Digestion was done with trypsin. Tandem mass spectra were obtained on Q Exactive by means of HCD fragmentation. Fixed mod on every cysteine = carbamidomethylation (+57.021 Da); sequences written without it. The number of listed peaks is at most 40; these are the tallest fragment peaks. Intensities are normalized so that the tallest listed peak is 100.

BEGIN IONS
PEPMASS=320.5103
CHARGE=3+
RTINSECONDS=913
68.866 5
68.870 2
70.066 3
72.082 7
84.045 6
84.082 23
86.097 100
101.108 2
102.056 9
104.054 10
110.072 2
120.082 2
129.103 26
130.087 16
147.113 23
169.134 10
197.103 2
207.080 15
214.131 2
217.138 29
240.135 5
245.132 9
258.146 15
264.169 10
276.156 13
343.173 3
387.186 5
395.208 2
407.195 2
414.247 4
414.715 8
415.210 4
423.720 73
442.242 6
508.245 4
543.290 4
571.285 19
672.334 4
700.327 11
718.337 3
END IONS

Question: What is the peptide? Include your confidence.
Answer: LGREVEEK (confidence 0.99)

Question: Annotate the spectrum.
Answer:
y1: 147.11
y2: 276.16
y6^2: 395.21
y7^2: 423.72
y1-H2O: 129.10
y1-NH3: 130.09
y2-H2O: 258.15
y3-H2O: 387.19
y7-H2O^2: 414.72
y7-NH3^2: 415.21
internal-GR: 214.13
internal-GRE: 343.17
internal-GREV: 442.24
imm. V: 72.08
imm. E-H2O: 84.05
imm. K-NH3: 84.08
imm. L/I: 86.10
imm. K: 101.11
imm. E: 102.06

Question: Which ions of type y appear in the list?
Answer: y1, y2, y6 and y7.

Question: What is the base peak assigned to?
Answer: m/z 86.097 is identified as imm. L/I, representing the immonium ion of leucine or isoleucine.

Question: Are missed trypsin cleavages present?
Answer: 1 left uncut: after R3.